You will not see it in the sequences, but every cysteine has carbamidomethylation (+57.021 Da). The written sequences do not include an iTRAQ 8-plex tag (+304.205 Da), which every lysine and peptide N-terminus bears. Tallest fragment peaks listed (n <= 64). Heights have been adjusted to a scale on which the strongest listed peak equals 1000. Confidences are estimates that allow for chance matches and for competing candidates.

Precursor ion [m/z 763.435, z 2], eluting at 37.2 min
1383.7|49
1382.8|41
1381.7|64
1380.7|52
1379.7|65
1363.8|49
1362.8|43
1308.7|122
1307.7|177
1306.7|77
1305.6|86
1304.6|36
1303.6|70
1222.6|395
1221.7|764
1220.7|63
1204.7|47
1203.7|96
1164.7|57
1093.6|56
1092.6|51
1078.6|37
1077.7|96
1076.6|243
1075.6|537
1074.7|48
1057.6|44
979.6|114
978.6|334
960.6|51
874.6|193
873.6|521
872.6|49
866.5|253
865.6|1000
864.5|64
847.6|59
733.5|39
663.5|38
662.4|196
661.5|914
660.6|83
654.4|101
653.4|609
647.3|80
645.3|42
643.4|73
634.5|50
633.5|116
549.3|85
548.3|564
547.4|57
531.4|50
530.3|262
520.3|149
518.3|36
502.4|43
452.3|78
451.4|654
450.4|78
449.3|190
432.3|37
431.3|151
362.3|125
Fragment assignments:
| m/z | ion |
|---|---|
| 362.3 | b1 |
| 431.3 | b2-18 |
| 449.3 | b2 |
| 450.4 | b2+i |
| 451.4 | y1 |
| 452.3 | y1+i |
| 520.3 | a3 |
| 530.3 | b3-18 |
| 548.3 | b3 |
| 549.3 | b3+i |
| 633.5 | a4 |
| 643.4 | b4-18 |
| 653.4 | y3 |
| 654.4 | y3+i |
| 661.5 | b4 |
| 662.4 | b4+i |
| 847.6 | y5-18 |
| 865.6 | y5 |
| 866.5 | y5+i |
| 873.6 | b6 |
| 874.6 | b6+i |
| 978.6 | y6 |
| 979.6 | y6+i |
| 1057.6 | b8-18 |
| 1075.6 | b8 |
| 1076.6 | b8+i |
| 1077.7 | y7 |
| 1078.6 | y7+i |
| 1164.7 | y8 |
Leading candidate: GSVLPDSDK 99%
Mods: only the fixed ones
Chemical formula: C52[13C]14H112N16[15N]2O22
Intensity explained: 71%
Cleavages seen: 6 of 8
Measured neutral mass: 1524.855 Da
Residues the ladder does not order: P5-D6, S7-D8

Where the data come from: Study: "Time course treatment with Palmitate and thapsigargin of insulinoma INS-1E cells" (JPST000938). Sample organism: Rattus rattus. Experimental condition: material: INS-1E insulinoma cells; strain: INS-1E. Digest: trypsin. Instrument used: LTQ Orbitrap Velos. Fragmentation used: CID. Fragment masses are of low resolution, good to about 0.5 m/z.